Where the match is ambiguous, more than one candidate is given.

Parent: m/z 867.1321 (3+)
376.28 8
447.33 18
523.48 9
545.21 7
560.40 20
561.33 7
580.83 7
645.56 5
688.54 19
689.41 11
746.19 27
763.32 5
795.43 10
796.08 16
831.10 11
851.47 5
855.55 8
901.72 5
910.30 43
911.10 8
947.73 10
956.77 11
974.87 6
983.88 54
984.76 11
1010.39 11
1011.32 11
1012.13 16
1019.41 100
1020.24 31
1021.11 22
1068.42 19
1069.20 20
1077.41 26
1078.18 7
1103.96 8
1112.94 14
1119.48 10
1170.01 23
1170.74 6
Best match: TC[+57.0215]TTVAFTQVNSEDK[+229.1629]GALAK[+229.1629]
Confidence in the match: firm, 99%
Runners-up: n/a
Calculated monoisotopic mass: 2598.3729 Da; Precursor error: +0.6 ppm; Protein match: Large ribosomal subunit protein eL8 (RPL7A, P62424); Position in protein: 198-217; Order taken from the database: T1-C2, T4-V5, T8-Q9, N11-S12, G16-A17
Peak assignments:
- 376.28: y(1)
- 447.33: y(2)
- 523.48: y(6)++
- 545.21: b(5)-H2O
- 560.40: y(3)
- 561.33: y(3) isotope
- 580.83: y(7)++
- 645.56: y(8)++
- 688.54: y(5)
- 689.41: y(5) isotope
- 746.19: y(10)++
- 763.32: b(7)-H2O
- 795.43: y(11)++
- 910.30: y(13)++
- 947.73: b(15)-H2O++
- 956.77: b(15)++
- 983.88: y(14)++
- 1010.39: b(9)
- 1019.41: y(15)++
- 1077.41: b(18)++
- 1112.94: b(19)++
- 1119.48: y(17)++
- 1170.01: y(18)++

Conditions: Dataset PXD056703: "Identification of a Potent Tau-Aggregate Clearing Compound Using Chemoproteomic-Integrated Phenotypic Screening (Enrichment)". Organism of origin: Homo sapiens. Digestion was done with trypsin. Fragmentation by CID; spectra measured on Orbitrap Fusion Lumos. Expect fragment mass errors of up to 0.5 m/z.